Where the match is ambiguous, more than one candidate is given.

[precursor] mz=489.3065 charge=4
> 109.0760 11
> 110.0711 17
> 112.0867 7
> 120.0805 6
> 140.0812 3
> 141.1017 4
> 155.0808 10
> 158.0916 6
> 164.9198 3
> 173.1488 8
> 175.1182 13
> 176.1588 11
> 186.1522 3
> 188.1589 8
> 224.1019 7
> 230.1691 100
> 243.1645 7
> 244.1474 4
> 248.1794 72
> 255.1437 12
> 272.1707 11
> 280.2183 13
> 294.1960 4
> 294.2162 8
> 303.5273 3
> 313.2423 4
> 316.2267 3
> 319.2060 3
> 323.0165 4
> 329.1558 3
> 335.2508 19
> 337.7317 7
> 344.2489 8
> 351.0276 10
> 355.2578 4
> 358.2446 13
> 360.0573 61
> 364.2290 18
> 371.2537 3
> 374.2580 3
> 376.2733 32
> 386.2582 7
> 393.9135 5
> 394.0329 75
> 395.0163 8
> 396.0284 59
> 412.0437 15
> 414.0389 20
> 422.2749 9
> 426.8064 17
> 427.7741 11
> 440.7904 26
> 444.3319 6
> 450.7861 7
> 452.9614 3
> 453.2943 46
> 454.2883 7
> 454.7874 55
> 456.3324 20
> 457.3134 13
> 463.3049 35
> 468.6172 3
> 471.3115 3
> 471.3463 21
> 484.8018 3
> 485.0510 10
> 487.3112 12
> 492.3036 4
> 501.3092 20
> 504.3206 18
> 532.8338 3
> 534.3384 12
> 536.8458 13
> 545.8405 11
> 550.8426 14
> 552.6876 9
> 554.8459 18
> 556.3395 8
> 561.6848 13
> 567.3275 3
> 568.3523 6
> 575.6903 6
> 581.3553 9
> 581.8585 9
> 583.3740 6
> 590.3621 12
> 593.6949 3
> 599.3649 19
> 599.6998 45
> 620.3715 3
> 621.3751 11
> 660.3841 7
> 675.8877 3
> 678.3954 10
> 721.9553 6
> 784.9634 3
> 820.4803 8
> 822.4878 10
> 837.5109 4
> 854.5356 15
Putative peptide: (+229.16)-K(+229.16)QQGTVPQK(+229.16)PR, probability 0.99
Modified residues: a TMT 6/10/11-plex tag on the N-terminus, a TMT 6/10/11-plex tag on K1 and a TMT 6/10/11-plex tag on K9
Theoretical neutral mass: 1953.2092 Da
Matched intensity: 23%
Backbone bonds with an ion: 9 of 10
From protein: Polymerase delta-interacting protein 3 (Poldip3, Q8BG81)
Measured neutral mass: 1953.197 Da
Order not fixed by the main ion series: Q8-K9
Labelled peaks: immonium R-NH3 112.0867; y1-NH3 158.0916; y1 175.1182; whole tag 230.1691; y2-NH3 255.1437; y2 272.1707; b1++ 294.2162; b2++ 358.2446; b3++ 422.2749; y5++ 427.7741; b4++ 450.7861; precursor-H2O++++ 484.8018; precursor-NH3++++ 485.0510; b5-H2O++ 492.3036; b5++ 501.3092; b6++ 550.8426; y8++ 556.3395; b9+++ 561.6848; b7-H2O++ 590.3621; b7++ 599.3649; y9++ 620.3715; y10-NH3++ 675.8877; y5-NH3 837.5109; y5 854.5356

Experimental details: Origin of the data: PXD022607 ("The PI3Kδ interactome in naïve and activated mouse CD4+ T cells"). Sample from Mus musculus. Recorded for this sample: material: CD4+ T cell blasts; extract: streptavidin affinity purification; mixed: p110δ-AviTag vs control pull-down, unstimulated vs TCR-stimulated. The digestion used trypsin. Mass spectrometer: Q Exactive Plus. Fragmentation method: HCD.